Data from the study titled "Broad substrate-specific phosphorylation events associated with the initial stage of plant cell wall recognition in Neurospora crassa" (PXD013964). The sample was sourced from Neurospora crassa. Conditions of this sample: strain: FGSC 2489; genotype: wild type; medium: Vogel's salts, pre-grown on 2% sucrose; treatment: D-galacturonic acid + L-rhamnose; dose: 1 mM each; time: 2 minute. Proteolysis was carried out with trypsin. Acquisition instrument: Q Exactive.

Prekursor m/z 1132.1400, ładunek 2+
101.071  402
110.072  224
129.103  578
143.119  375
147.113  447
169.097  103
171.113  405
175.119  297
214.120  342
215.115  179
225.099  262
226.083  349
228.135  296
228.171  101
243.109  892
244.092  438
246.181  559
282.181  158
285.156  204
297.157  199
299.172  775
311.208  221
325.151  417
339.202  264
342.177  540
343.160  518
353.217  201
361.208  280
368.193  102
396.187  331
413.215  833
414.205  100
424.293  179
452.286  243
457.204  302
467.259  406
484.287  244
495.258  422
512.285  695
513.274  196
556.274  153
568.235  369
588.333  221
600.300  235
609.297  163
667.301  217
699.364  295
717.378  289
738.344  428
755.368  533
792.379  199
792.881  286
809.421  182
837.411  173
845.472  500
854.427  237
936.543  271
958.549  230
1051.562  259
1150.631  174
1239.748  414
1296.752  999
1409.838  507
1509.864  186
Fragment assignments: 1296.75 y12, 243.11 internal QN, 413.22 b4, 299.17 b3, 512.29 b5, 129.10 y1-H2O, 246.18 y2, 342.18 internal VQN, 755.37 b7, 343.16 internal VNE, 1409.84 y13, 845.47 y7, 147.11 y1, 244.09 internal NE, 738.34 b7-NH3, 495.26 b5-NH3, 325.15 internal VNE-H2O, 171.11 b2, 101.07 imm Q, 143.12 a2, 226.08 internal NE-H2O, 214.12 internal NV, 396.19 b4-NH3, 457.20 internal NVNE, 228.14 internal VQ, 699.36 y6-H2O, 717.38 y6, 361.21 y3, 339.20 internal IGPA, 484.29 a5, 958.55 y8, 588.33 y5, 215.12 internal QN-CO, 837.41 b8-NH3, 609.30 b6-NH3, 282.18 internal PAL, 169.10 internal PA, 228.17 y2-H2O
What it could be:
- AVQNVNEVIGPALIKENIDVK | very high
PTMs: none | Formula: C100H171N27O32 | Precursor error: +3.1 ppm | Matched intensity: 72% | Protein's organism: Neurospora crassa